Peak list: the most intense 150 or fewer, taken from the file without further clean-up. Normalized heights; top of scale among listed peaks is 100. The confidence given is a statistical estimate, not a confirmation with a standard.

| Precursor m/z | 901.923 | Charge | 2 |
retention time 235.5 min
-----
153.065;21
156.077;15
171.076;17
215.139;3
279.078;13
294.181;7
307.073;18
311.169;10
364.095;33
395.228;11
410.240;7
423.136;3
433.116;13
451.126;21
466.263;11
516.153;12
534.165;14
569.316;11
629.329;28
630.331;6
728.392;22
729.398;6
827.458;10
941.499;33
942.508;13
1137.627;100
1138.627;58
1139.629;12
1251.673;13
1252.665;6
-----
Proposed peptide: C(pyrocam)YGSTNPVNVVYATFK
Probability correct: 75%
What each peak is: y10 at 1137.63, y10 isotope at 1138.63, b3 at 364.10, y8 at 941.50, y5 at 629.33, y6 at 728.39, b4 at 451.13, b2 at 307.07, b5-18 at 534.17, b4-18 at 433.12, y8 isotope at 942.51, y11 at 1251.67, a2 at 279.08, y10 2nd isotope at 1139.63, y4 at 466.26, y10(2+) at 569.32, y3 at 395.23, internal NPV at 311.17, y7 at 827.46, internal PVNV at 410.24, y2 at 294.18, y11 isotope at 1252.67, y5 isotope at 630.33, y6 isotope at 729.40

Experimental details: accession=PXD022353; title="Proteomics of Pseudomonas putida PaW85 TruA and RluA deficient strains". This sample is of Pseudomonas putida KT2440 origin. Recorded for this sample: strain: PaW85 (KT2440 isogenic); material: whole cells; genotype: rluA deletion; medium: M9 glucose + casamino acids; time: mid-log phase. The peptides result from digestion with trypsin. The instrument was LTQ Orbitrap XL.